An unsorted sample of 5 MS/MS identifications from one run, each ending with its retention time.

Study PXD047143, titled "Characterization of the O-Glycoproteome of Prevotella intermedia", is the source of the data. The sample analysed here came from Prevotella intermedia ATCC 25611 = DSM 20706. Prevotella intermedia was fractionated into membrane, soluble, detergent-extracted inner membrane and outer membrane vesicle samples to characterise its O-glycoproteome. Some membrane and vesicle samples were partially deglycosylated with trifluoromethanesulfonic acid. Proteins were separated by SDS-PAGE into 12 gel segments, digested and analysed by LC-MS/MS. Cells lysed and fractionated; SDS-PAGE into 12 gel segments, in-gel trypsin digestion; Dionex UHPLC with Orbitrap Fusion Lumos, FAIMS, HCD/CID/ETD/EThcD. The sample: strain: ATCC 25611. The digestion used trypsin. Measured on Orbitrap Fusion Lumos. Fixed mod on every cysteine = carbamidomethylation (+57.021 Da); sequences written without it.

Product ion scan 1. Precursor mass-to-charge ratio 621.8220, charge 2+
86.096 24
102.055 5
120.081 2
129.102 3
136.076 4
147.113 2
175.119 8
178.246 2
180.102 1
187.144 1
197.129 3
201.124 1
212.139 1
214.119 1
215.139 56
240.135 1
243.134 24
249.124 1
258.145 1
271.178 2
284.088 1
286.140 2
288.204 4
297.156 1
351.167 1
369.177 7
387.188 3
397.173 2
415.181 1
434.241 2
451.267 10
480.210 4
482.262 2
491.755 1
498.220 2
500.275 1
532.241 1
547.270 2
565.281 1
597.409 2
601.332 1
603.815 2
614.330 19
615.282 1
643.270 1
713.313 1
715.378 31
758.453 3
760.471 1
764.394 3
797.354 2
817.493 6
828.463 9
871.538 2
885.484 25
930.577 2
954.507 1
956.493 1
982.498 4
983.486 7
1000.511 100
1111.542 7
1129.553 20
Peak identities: 86.096 [L/I immonium] | 102.055 [E immonium] | 136.076 [Y immonium] | 175.119 [y1] | 215.139 [a2] | 243.134 [b2] | 271.178 [y2-NH3] | 286.140 [int(N[+0.9840]GL)] | 288.204 [y2] | 387.188 [a4] | 397.173 [b4-H2O] | 415.181 [b4] | 434.241 [y3-NH3] | 451.267 [y3] | 491.755 [y8-H2O 2+] | 565.281 [y9 2+] | 614.330 [y4] | 715.378 [y5] | 828.463 [y6] | 885.484 [y7] | 982.498 [y8-H2O] | 983.486 [y8-NH3] | 1000.511 [y8] | 1111.542 [y9-H2O] | 1129.553 [y9]
Possible peptides:
- LEN[+0.9840]GLTYYIR (confidence 99%)
Eluted at 40.5 min

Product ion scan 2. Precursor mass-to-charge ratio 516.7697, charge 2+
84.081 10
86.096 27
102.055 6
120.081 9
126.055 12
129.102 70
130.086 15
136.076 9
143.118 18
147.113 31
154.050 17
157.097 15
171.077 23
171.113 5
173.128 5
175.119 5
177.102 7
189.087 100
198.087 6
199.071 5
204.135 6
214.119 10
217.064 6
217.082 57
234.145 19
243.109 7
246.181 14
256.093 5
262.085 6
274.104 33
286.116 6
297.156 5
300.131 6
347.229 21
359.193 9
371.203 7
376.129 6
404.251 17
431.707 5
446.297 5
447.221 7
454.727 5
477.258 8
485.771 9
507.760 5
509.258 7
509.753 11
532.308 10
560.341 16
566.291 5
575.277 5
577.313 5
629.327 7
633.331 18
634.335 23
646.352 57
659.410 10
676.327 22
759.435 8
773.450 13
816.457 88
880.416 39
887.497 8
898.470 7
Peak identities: 84.081 [K-NH3 immonium] | 86.096 [L/I immonium] | 102.055 [E immonium] | 129.102 [y1-H2O] | 130.086 [y1-NH3] | 143.118 [int(GI-CO)] | 147.113 [y1] | 171.113 [int(GI)] | 189.087 [a2] | 199.071 [b2-H2O] | 217.082 [b2] | 234.145 [y2] | 243.109 [int(NQ)] | 256.093 [b3-H2O] | 274.104 [b3] | 300.131 [int(NQG)] | 347.229 [y3] | 404.251 [y4] | 507.760 [parent-H2O 2+] | 532.308 [y5] | 629.327 [y6-NH3] | 646.352 [y6] | 759.435 [y7] | 816.457 [y8]
Possible peptides:
- SEGINQGLSK (confidence 99%)
Eluted at 21.6 min

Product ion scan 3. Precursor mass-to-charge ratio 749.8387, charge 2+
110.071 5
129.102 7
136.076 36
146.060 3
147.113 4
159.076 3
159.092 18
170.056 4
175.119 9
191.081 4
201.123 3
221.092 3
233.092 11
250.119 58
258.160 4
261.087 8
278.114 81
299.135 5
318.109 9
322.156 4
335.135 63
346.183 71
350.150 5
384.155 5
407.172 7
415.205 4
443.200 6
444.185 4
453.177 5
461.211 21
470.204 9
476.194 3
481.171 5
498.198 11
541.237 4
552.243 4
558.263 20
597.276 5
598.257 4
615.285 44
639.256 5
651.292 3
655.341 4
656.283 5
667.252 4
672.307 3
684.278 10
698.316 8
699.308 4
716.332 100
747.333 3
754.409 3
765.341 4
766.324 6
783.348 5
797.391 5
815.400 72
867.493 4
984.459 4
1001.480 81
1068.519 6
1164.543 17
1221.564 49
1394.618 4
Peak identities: 136.076 [Y immonium] | 159.076 [int(TG)] | 159.092 [W immonium] | 175.119 [y1] | 201.123 [int(VT)] | 221.092 [int(YG)] | 250.119 [a2] | 261.087 [b2-NH3] | 278.114 [b2] | 318.109 [b3-NH3] | 322.156 [int(YW-CO)] | 335.135 [b3] | 346.183 [y3] | 350.150 [int(YW)] | 384.155 [int(YGY)] | 407.172 [int(GYW)] | 443.200 [y4-H2O] | 444.185 [y4-NH3] | 461.211 [y4] | 470.204 [a4] | 481.171 [b4-NH3] | 498.198 [b4] | 541.237 [y5-NH3] | 558.263 [y5] | 598.257 [y6-NH3] | 615.285 [y6] | 656.283 [a5] | 667.252 [b5-NH3] | 684.278 [b5] | 698.316 [y7-H2O] | 699.308 [y7-NH3] | 716.332 [y7] | 765.341 [b6-H2O] | 766.324 [b6-NH3] | 783.348 [b6] | 797.391 [y8-H2O] | 815.400 [y8] | 984.459 [y9-NH3] | 1001.480 [y9] | 1164.543 [y10] | 1221.564 [y11]
Possible peptides:
- NYGYWVTGPN[+0.9840]GNR (confidence 98%)
Eluted at 36.9 min

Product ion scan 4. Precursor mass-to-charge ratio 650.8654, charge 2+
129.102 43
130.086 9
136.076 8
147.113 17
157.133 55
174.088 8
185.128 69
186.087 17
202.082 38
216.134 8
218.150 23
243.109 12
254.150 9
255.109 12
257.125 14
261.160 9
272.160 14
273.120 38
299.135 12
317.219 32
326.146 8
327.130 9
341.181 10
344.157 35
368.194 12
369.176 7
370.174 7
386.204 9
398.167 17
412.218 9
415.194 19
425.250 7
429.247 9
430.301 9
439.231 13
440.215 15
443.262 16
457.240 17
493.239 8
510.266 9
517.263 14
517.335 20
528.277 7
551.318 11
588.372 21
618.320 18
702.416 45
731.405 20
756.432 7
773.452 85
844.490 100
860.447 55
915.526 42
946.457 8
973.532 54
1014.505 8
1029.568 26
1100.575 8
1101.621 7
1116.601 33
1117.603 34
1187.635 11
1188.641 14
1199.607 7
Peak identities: 129.102 [y1-H2O] | 130.086 [y1-NH3] | 147.113 [y1] | 157.133 [a2] | 174.088 [int(SN-CO)] | 185.128 [b2] | 186.087 [int(NA)] | 202.082 [int(SN)] | 218.150 [y2] | 254.150 [b3-H2O] | 255.109 [int(ASN-H2O)] | 257.125 [int(NAA)] | 272.160 [b3] | 273.120 [int(ASN)] | 317.219 [y3] | 344.157 [int(ASNA)] | 368.194 [b4-H2O] | 369.176 [b4-NH3] | 386.204 [b4] | 429.247 [a5] | 430.301 [y4] | 439.231 [b5-H2O] | 440.215 [b5-NH3] | 457.240 [b5] | 510.266 [b6-H2O] | 517.335 [y5] | 528.277 [b6] | 588.372 [y6] | 702.416 [y7] | 756.432 [y8-NH3] | 773.452 [y8] | 844.490 [y9] | 915.526 [y10] | 1029.568 [y11] | 1116.601 [y12] | 1117.603 [y12 M+1] | 1187.635 [y13] | 1188.641 [y13 M+1]
Possible peptides:
- IASNAAANASIVAK (confidence 99%)
Eluted at 25.7 min

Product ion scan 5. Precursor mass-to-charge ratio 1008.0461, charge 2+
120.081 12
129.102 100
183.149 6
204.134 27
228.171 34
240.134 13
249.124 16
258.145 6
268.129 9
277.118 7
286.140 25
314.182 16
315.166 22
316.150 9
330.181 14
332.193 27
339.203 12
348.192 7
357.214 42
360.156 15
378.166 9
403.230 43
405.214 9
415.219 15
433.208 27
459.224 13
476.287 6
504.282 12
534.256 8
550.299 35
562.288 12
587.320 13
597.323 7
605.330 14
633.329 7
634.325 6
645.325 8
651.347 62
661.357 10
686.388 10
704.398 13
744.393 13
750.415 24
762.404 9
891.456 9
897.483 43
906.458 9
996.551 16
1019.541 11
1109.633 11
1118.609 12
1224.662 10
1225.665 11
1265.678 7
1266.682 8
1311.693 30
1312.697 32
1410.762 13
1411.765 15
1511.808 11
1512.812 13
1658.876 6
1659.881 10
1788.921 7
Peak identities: 120.081 [F immonium] | 129.102 [y1-H2O] | 204.134 [y2] | 228.171 [b2] | 240.134 [int(KE-H2O)] | 249.124 [int(FT)] | 258.145 [int(KE)] | 277.118 [int(EF)] | 314.182 [y3-H2O] | 315.166 [y3-NH3] | 316.150 [int(SDL)] | 330.181 [int(FTV-H2O)] | 332.193 [y3] | 339.203 [b3-H2O] | 348.192 [int(FTV)] | 357.214 [b3] | 360.156 [int(EFT-H2O)] | 378.166 [int(EFT)] | 403.230 [y4] | 405.214 [int(KEF)] | 415.219 [int(VSDL)] | 476.287 [a4] | 504.282 [b4] | 550.299 [y5] | 587.320 [b5-H2O] | 605.330 [b5] | 633.329 [y6-H2O] | 634.325 [y6-NH3] | 651.347 [y6] | 686.388 [b6-H2O] | 704.398 [b6] | 750.415 [y7] | 897.483 [y8] | 906.458 [b8] | 996.551 [y9] | 1019.541 [b9] | 1109.633 [y10] | 1118.609 [b10] | 1224.662 [y11] | 1225.665 [y11 M+1] | 1265.678 [b11] | 1266.682 [b11 M+1] | 1311.693 [y12] | 1312.697 [y12 M+1] | 1410.762 [y13] | 1411.765 [y13 M+1] | 1511.808 [y14] | 1512.812 [y14 M+1] | 1658.876 [y15] | 1659.881 [y15 M+1]
Possible peptides:
- VKEFTVSDLVFVTFAQGK (confidence 99%)
Eluted at 50.8 min